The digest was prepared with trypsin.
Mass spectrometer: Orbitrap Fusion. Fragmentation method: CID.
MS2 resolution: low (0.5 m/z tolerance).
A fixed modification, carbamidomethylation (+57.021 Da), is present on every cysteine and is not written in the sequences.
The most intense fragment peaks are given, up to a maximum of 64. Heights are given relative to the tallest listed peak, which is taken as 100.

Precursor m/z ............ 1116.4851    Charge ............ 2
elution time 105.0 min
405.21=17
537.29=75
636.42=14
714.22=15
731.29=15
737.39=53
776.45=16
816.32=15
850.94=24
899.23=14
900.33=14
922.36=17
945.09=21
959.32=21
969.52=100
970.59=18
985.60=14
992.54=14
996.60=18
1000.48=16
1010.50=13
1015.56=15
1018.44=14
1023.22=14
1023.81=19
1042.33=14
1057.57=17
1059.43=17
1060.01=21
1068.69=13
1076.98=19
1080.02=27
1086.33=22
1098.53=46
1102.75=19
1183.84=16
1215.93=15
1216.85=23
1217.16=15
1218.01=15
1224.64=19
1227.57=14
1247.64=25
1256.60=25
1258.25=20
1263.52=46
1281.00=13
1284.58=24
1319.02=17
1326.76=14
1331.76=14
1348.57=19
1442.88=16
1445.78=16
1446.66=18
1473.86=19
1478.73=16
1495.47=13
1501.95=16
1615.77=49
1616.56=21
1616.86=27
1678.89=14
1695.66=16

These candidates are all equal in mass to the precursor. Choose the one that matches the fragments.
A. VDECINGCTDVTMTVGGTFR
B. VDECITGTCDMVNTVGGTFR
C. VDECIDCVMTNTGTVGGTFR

Best fit: A
Totals of matched b and y ions: 14 for A, 8 for B and 7 for C.

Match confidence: near certain
Fragment ions:
mz,ion
405.21,y3-H2O+
537.29,y5+
636.42,y6+
714.22,b6-NH3+
731.29,b6+
737.39,y7+
945.09,y17++
969.52,y9+
970.59,y9+ M+1
1068.69,y10+
1263.52,b11+
1284.58,y12+
1495.47,b13+
1615.77,y15+
1695.66,b15+